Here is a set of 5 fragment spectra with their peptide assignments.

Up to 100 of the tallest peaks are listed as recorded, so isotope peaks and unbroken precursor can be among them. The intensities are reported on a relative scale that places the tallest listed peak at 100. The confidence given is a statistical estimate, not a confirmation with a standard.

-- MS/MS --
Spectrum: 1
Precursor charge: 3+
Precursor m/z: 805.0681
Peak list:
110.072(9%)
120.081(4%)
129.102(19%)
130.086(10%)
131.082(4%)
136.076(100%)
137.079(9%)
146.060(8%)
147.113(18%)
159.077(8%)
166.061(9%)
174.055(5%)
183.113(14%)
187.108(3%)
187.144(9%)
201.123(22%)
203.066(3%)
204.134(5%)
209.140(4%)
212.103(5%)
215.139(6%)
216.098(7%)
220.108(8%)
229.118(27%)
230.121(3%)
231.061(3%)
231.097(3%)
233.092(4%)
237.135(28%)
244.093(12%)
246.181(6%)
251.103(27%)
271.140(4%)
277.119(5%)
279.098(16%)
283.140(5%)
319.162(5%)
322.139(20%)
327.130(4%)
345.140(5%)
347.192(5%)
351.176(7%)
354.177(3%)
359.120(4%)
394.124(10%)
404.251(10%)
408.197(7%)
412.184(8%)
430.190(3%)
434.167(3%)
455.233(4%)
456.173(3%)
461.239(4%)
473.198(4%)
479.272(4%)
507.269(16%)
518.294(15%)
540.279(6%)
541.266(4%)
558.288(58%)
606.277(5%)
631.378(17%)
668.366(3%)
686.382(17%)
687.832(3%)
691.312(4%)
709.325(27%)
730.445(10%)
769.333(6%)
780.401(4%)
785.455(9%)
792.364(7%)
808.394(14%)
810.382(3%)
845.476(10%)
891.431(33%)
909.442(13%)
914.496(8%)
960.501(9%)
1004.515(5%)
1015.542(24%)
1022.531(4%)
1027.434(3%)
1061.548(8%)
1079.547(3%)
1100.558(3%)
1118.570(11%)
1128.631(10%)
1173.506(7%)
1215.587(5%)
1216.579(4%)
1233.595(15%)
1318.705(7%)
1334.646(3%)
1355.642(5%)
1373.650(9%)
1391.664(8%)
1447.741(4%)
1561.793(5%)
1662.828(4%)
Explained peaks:
147.113 → y1
246.181 → y2
404.251 → y4
518.294 → y5
631.378 → y6
730.445 → y7
845.476 → y8
960.501 → y9
1061.548 → y10
1118.570 → y11
1233.595 → y12
1334.646 → y13
1391.664 → y14
237.135 → b2
351.176 → b3
408.197 → b4
507.269 → b5
709.325 → b7
808.394 → b8
909.442 → b9
1022.531 → b10
1079.547 → b11
540.279 → b11 2+
129.102 → y1-H2O
130.086 → y1-NH3
1100.558 → y11-H2O
1215.587 → y12-H2O
1373.650 → y14-H2O
691.312 → b7-H2O
891.431 → b9-H2O
1004.515 → b10-H2O
209.140 → a2
479.272 → a5
780.401 → a8
271.140 → int NGV
110.072 → immonium H
Ranked matches:
1) VHNGVSDVTLGTN[Deamidated]GTDDVLNGTVK, 0.90
Elemental formula: C100H165N29O40

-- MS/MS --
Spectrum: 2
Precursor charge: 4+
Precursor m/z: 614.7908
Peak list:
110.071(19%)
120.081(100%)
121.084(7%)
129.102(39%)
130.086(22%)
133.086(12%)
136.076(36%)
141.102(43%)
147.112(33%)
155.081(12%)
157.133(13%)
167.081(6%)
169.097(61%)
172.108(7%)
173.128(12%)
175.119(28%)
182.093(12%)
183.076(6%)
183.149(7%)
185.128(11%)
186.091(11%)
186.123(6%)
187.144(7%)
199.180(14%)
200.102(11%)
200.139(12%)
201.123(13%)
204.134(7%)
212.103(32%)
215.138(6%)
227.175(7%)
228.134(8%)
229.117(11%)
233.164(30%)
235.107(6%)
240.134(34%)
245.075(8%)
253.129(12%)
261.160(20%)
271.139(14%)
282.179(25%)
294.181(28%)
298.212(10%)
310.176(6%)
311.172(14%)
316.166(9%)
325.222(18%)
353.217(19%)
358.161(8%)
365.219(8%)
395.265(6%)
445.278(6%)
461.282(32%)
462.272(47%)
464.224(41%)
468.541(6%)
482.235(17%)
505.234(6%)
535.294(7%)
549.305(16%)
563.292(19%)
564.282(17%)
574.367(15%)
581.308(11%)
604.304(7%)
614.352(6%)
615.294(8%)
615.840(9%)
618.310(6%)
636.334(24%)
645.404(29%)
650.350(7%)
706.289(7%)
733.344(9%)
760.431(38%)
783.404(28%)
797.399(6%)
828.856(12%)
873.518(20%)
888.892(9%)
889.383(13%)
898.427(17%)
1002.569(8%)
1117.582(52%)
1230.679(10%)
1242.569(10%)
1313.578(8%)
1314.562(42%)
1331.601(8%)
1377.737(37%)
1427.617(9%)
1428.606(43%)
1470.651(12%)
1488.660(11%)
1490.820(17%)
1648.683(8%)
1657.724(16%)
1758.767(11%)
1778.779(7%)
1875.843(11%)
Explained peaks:
147.112 → y1
294.181 → y2
365.219 → y3
462.272 → y4
549.305 → y5
636.334 → y6
783.404 → y7
898.427 → y8
1488.660 → y13
888.892 → y16 2+
1875.843 → y17
200.102 → b2
271.139 → b3
482.235 → b5
581.308 → b6
1331.601 → b13
129.102 → y1-H2O
130.086 → y1-NH3
1470.651 → y13-H2O
1758.767 → y16-H2O
182.093 → b2-H2O
183.076 → b2-NH3
253.129 → b3-H2O
464.224 → b5-H2O
564.282 → b6-NH3
1313.578 → b13-H2O
1314.562 → b13-NH3
1427.617 → b14-H2O
1428.606 → b14-NH3
172.108 → a2
240.134 → int AAP
311.172 → int PNV
316.166 → int PAF
120.081 → immonium F
121.084 → immonium F iso1
Ranked matches:
1) QAAPNVVSSNPLDNLDFSSPAFK and a calcium ion in place of two protons (+37.947 Da), position not fixed by the fragments, 0.90

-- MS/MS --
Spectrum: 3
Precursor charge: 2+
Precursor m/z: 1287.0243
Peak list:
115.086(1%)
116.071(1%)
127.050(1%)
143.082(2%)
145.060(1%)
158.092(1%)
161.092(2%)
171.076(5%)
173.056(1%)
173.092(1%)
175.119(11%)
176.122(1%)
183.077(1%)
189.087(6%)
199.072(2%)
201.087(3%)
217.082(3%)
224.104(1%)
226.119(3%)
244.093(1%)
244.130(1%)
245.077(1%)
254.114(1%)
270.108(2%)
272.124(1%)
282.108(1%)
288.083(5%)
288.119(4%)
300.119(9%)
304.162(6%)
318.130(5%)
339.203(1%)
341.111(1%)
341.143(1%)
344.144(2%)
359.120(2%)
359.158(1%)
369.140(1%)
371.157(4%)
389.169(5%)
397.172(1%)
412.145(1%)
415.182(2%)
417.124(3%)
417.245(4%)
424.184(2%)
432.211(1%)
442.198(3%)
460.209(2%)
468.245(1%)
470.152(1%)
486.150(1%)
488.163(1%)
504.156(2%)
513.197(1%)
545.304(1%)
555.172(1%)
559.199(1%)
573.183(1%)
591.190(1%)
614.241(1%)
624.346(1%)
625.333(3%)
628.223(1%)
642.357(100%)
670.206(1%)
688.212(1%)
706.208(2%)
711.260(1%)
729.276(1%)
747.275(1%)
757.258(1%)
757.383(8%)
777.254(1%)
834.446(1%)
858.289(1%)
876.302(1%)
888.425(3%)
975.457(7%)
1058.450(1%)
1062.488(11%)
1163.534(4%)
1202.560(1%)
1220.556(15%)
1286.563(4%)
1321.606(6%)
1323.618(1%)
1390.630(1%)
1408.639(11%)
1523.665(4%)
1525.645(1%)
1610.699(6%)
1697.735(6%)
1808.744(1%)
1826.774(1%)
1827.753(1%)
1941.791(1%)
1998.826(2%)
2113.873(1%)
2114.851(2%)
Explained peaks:
175.119 → y1
304.162 → y2
417.245 → y3
545.304 → y4
642.357 → y5
757.383 → y6
888.425 → y7
975.457 → y8
1062.488 → y9
1163.534 → y10
1220.556 → y11
1321.606 → y12
1408.639 → y13
1523.665 → y14
1610.699 → y15
1697.735 → y16
1826.774 → y17
1941.791 → y18
1998.826 → y19
189.087 → b2
318.130 → b3
389.169 → b4
460.209 → b5
747.275 → b8
158.092 → y1-NH3
624.346 → y5-H2O
625.333 → y5-NH3
1390.630 → y13-H2O
171.076 → b2-H2O
300.119 → b3-H2O
371.157 → b4-H2O
442.198 → b5-H2O
614.241 → b7-H2O
729.276 → b8-H2O
161.092 → a2
432.211 → a5
115.086 → int AA-CO
143.082 → int AA
145.060 → int N[Deamidated]G-CO
173.056 → int N[Deamidated]G
173.092 → int EA-CO
183.077 → int EA-H2O
199.072 → int SE-H2O
201.087 → int EA
217.082 → int SE
226.119 → int PQ
244.093 → int AN[Deamidated]G
245.077 → int DE
254.114 → int EAA-H2O
270.108 → int SEA-H2O
272.124 → int EAA
288.083 → int N[Deamidated]GD
288.119 → int SEA
339.203 → int PQL
359.120 → int AN[Deamidated]GD
359.158 → int SEAA
417.124 → int N[Deamidated]GDE
468.245 → int PQLE
176.122 → y1 iso1
Ranked matches:
1) TSEAAN[Deamidated]GDESSDSTGTSSMDPQLER, 0.90
Elemental formula: C98H157N29O50S

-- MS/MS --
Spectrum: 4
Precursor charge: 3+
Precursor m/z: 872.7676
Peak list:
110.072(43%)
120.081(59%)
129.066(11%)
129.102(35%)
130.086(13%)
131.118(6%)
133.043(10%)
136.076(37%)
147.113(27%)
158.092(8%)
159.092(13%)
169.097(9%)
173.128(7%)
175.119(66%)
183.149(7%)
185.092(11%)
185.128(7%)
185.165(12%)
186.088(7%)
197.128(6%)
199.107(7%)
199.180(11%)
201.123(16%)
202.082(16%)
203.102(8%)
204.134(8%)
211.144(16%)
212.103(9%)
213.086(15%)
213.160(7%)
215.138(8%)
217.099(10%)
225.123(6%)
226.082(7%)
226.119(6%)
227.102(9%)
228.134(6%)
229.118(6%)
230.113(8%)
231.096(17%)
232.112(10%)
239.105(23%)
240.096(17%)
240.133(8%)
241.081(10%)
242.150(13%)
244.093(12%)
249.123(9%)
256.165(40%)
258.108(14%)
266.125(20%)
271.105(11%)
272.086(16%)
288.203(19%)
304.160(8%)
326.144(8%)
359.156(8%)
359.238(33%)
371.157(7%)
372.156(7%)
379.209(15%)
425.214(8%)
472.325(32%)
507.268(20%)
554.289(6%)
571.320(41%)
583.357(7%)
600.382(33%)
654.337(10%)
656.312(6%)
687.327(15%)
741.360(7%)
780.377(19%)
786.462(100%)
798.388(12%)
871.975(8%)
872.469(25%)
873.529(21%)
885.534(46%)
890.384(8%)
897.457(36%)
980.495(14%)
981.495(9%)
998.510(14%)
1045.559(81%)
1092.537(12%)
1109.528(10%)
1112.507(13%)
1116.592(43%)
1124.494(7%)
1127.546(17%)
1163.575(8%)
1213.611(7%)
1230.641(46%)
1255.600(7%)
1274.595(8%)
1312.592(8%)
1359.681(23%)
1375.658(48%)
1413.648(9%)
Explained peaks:
175.119 → y1
288.203 → y2
359.238 → y3
472.325 → y4
600.382 → y5
786.462 → y6
885.534 → y7
1045.559 → y8
1116.592 → y9
1230.641 → y10
1359.681 → y11
242.150 → b2
379.209 → b3
507.268 → b4
654.337 → b5
741.360 → b6
798.388 → b7
897.457 → b8
998.510 → b9
1127.546 → b10
1255.600 → b11
158.092 → y1-NH3
583.357 → y5-NH3
1213.611 → y10-NH3
225.123 → b2-NH3
780.377 → b7-H2O
980.495 → b9-H2O
1109.528 → b10-H2O
173.128 → int VT-CO
185.128 → int LA
186.088 → int NA
201.123 → int VT
203.102 → int TE-CO
213.086 → int TE-H2O
226.082 → int EN-H2O
230.113 → int EQ-CO
231.096 → int TE
240.096 → int EQ-H2O
244.093 → int EN
258.108 → int EQ
266.125 → int QH
359.156 → int TEQ
110.072 → immonium H
120.081 → immonium F
133.043 → immonium C(cam)
159.092 → immonium W
981.495 → b9-H2O iso1
Ranked matches:
1) LQHQFSGVTEQENAC[Carbamidomethyl]VWQLALR picked at isotope +2, 0.99
Elemental formula: C114H176N34O35S

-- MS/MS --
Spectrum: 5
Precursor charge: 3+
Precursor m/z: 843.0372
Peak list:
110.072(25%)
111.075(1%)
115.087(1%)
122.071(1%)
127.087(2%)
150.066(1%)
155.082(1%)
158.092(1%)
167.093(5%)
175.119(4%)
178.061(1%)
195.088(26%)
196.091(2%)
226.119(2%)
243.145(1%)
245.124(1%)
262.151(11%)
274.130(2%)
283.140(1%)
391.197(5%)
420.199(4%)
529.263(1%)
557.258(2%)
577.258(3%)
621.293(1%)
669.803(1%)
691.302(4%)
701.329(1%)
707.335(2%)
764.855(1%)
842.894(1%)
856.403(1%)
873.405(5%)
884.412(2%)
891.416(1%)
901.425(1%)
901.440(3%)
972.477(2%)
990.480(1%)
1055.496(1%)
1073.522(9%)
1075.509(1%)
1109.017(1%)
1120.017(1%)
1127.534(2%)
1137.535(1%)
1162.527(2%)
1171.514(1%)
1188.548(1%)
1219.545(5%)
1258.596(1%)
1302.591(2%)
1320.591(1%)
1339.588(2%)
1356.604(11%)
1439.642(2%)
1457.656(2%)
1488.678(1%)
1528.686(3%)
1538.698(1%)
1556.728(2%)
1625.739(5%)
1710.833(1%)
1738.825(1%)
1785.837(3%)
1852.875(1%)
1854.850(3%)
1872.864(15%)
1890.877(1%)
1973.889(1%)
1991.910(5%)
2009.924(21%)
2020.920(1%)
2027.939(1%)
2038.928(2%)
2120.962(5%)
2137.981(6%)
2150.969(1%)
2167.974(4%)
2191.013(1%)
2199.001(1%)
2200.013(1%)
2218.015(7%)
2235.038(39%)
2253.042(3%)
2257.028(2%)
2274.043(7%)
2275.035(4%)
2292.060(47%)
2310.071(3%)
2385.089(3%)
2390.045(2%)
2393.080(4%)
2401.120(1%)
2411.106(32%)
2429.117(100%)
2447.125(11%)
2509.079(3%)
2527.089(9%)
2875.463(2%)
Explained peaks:
175.119 → y1
262.151 → y2
391.197 → y3
577.258 → y5
691.302 → y6
2390.045 → y21
195.088 → b2
420.199 → b4
557.258 → b5
901.440 → b8
1127.534 → b10
621.293 → b11 2+
1356.604 → b12
1457.656 → b13
1556.728 → b14
158.092 → y1-NH3
245.124 → y2-NH3
873.405 → y8-H3PO4
972.477 → y9-H3PO4
1073.522 → y10-H3PO4
1188.548 → y11-H3PO4
1302.591 → y12-H3PO4
1528.686 → y14-H3PO4
764.855 → y14-H3PO4 2+
1785.837 → y16-H3PO4
1872.864 → y17-H3PO4
2009.924 → y18-H3PO4
2137.981 → y19-H3PO4
2235.038 → y20-H3PO4
2292.060 → y21-H3PO4
274.130 → b3-H2O
884.412 → b8-NH3
1339.588 → b12-NH3
669.803 → b12-H2O 2+
1439.642 → b13-H2O
1538.698 → b14-H2O
1625.739 → b15-H3PO4
1738.825 → b16-H3PO4
1852.875 → b17-H3PO4
2038.928 → b19-H3PO4
2167.974 → b20-H3PO4
167.093 → a2
529.263 → a5
2527.089 → p
127.087 → int GP-CO
155.082 → int GP
226.119 → int PQ
283.140 → int GPQ
110.072 → immonium H
111.075 → immonium H iso1
196.091 → b2 iso1
Ranked matches:
1) HGPQHSTRPENDTVS[Phospho]LNGEESR, 0.98
Elemental formula: C98H156N35O42P

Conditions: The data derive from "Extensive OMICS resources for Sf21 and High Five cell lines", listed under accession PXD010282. The study's record names Spodoptera frugiperda and Trichoplusia ni. The proteins were cleaved with trypsin. The software merged each recognised isotope cluster into one peak at charge 1.